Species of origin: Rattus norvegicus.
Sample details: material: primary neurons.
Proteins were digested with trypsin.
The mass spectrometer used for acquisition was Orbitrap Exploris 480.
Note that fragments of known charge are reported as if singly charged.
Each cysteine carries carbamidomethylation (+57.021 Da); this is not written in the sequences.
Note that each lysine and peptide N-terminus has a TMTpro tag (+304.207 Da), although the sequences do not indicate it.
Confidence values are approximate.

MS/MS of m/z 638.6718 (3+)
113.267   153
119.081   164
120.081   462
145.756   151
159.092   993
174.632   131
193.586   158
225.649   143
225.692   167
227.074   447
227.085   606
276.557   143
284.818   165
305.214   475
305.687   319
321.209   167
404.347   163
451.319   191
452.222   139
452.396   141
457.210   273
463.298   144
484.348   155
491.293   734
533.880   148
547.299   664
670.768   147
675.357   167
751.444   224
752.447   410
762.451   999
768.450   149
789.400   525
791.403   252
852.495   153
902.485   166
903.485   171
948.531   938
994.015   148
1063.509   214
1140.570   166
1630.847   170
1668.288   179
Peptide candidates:
- WFLTCINQPQFR: 0.99
Modifications: only the fixed ones; Calculated mass: 1912.9943 Da; Mass error: -0.4 ppm; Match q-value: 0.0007; Order not fixed by the main ion series: F2-L3, P9-R12
Assignments:
W immonium 159.092
b1 491.293
y4 547.299
y6 789.400
cleaved tag 305.214
F immonium 120.081
b3 751.444
y7 M+1 903.485
y5 675.357
y7 902.485
b4 852.495
a1 463.298